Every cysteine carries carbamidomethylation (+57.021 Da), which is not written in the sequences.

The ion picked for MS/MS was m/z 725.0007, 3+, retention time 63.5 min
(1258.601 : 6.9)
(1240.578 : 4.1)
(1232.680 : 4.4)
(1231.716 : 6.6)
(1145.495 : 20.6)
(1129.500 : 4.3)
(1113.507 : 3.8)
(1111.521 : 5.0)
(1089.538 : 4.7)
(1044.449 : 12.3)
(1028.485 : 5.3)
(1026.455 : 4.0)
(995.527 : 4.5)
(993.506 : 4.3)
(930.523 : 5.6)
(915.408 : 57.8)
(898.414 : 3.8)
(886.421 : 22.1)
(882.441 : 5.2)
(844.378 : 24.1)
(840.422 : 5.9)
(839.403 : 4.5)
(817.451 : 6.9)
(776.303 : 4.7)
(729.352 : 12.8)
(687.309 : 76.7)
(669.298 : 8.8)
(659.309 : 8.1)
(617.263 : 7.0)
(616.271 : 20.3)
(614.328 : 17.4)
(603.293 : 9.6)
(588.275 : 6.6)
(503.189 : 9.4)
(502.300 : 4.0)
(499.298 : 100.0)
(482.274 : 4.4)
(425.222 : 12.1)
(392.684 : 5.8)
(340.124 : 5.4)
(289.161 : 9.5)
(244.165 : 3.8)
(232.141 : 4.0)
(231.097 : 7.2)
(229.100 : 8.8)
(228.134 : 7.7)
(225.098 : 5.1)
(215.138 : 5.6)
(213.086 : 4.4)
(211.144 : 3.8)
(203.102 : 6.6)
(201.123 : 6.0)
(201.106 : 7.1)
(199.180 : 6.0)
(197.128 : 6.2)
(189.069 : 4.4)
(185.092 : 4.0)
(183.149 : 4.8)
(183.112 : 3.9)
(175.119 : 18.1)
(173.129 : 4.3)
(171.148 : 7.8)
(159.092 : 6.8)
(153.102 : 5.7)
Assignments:
175.119: y_1
183.149: PL-CO internal
185.092: DP-CO internal
197.128: LT-H2O internal
201.106: PM-CO internal
203.102: TE-CO internal
211.144: PL internal
213.086: DP internal
215.138: LT internal
225.098: b_2
228.134: LGG internal
229.100: PM internal
231.097: TE internal
232.141: y_2
289.161: y_3
340.124: b_3
392.684: b_7^2
482.274: y_5-NH3
499.298: y_5
503.189: b_4
588.275: a_5
614.328: y_6
616.271: b_5
659.309: a_6
669.298: b_6-H2O
687.309: b_6
729.352: y_7
844.378: y_8
915.408: b_8
1026.455: y_10-H2O
1028.485: b_9
1044.449: y_10
1111.521: b_10-H2O
1145.495: y_11
Top candidate: HSDYLAPMLTEADDDPLGGR, near certain, 99%
Modifications: none
Formula: C92H141N25O34S
Monoisotopic mass: 2171.9793 Da
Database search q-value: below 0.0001
Order not fixed by the main ion series: H1-S2, E11-A12, P16-L17

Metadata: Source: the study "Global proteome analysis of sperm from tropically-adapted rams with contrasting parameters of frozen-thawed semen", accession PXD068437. The analysed material came from Ovis aries. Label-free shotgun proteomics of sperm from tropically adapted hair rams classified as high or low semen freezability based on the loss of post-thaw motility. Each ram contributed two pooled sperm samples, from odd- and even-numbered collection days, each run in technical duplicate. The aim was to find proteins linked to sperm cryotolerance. Cleaved with trypsin. Data were collected on Q Exactive Plus.